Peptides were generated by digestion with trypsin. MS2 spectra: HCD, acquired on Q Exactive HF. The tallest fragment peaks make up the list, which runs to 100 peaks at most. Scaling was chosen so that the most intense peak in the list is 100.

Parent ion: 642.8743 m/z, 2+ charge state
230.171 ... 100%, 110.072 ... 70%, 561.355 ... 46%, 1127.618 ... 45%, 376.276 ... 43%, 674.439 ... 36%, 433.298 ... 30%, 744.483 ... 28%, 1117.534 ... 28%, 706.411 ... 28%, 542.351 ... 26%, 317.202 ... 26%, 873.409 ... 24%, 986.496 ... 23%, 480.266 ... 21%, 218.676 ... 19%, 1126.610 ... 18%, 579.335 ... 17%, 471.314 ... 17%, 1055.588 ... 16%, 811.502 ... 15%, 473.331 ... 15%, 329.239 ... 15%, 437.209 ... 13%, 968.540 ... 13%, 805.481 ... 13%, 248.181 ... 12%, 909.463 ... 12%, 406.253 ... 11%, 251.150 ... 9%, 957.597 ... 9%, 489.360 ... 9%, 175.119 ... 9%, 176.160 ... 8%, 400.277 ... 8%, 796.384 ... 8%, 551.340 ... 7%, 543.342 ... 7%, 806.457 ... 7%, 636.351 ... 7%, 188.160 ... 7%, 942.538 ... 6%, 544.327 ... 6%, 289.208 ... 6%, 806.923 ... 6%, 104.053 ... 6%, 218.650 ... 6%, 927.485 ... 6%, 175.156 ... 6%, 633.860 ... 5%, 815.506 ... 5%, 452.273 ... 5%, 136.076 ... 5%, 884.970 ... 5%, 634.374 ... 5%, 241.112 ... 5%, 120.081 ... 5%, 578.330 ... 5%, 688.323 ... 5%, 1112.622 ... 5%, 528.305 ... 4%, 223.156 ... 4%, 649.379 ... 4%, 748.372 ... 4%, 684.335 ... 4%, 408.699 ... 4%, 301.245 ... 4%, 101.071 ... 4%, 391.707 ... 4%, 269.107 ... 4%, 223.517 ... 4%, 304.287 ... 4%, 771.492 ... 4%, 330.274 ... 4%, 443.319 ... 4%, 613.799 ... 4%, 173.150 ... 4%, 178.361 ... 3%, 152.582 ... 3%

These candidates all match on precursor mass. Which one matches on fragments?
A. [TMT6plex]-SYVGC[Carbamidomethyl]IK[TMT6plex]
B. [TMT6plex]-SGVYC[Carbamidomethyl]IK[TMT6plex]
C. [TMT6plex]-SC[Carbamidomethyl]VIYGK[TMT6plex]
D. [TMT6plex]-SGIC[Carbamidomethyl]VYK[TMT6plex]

Final answer: A, [TMT6plex]-SYVGC[Carbamidomethyl]IK[TMT6plex]. Matching the b and y ions to the spectrum gives 11 for A, 8 for B, 5 for C and 4 for D.

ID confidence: 99%
Explained peaks:
immonium Y	136.076
intact tag	230.171
a1	289.208
b1	317.202
y1	376.276
a2	452.273
b2	480.266
y2	489.360
a3	551.340
b3	579.335
parent-18^2+	633.860
b4	636.351
y4	706.411
b5	796.384
y5	805.481
b6	909.463
y6	968.540
Likely interfering peptide: [TMT6plex]-VAAAPGTLK[TMT6plex]/2 at m/z 643.42, with b2 400.277, b3 471.314, b4 542.351, y5 744.483, y8 957.597